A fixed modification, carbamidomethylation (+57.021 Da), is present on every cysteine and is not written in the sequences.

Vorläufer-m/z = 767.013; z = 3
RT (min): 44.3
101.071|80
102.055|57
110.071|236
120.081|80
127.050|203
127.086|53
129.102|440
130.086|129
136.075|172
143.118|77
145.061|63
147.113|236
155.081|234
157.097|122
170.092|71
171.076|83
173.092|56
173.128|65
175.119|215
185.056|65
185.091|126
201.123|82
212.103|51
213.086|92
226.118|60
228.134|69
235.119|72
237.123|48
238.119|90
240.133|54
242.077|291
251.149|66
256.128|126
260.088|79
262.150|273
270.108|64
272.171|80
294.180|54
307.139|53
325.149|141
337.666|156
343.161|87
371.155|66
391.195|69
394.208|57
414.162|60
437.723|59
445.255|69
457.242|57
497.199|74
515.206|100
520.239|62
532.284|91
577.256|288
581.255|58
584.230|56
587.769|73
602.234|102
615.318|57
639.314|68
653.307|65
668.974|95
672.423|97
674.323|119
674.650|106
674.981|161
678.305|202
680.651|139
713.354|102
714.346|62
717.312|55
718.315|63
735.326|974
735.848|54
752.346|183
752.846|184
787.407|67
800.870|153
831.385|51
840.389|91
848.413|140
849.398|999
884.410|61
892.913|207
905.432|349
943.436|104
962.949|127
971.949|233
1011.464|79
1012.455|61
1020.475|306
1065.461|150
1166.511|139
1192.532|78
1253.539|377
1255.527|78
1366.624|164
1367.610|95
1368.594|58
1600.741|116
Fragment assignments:
849.398: y16^2+
735.326: y7
1253.539: y12
905.432: y9
1020.475: y20^2+
242.077: b3-H2O
577.256: y5
262.150: y2
110.071: Imm-H
155.081: int. PG
971.949: y19^2+
175.119: y1
892.913: y17^2+
127.050: b2-H2O
678.305: y6
752.846: y14^2+ iso1
752.346: y14^2+
1366.624: y13
800.870: y15^2+
1065.461: y10
848.413: y8
680.651: y20^3+
1166.511: y11
962.949: y19-H2O^2+
185.091: int. SP
256.128: int. PGT
157.097: int. SP-CO
1600.741: y15
943.436: y18^2+
515.206: b6
213.086: int. DP
840.389: y16-H2O^2+
532.284: int. PPHLS
238.119: int. PGT-H2O
343.161: int. PGTS
201.123: int. LS
260.088: b3
1011.464: y20-H2O^2+
497.199: b6-H2O
235.119: int. PH
445.255: int. PPHL
391.195: y3
228.134: int. GLG
251.149: int. HL
371.155: int. DPGT
173.128: int. LS-CO
270.108: int. DPG
145.061: b2
520.239: y4
884.410: y17-NH3^2+
414.162: b5
102.055: Imm-E
584.230: b7-H2O
717.312: y7-H2O
127.086: int. PG-CO
831.385: y8-NH3
Leading candidate: GSDPGTSPPHLSTCGLGTGEESR, 99%
Mods: only the fixed ones; Elemental formula: C92H147N29O38S; Intensity explained: 69%; Cleavages seen: 21 of 22; Taxon: Homo sapiens; Observed mass: 2298.017 Da; Residues the ladder does not order: G1-S2

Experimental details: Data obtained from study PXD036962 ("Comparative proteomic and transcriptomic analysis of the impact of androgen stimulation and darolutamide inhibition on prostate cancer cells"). The sample was prepared from Homo sapiens. The sample: strain: VCaP; material: prostate cancer cell line. The protease here was trypsin. These are HCD spectra acquired on Q Exactive Plus.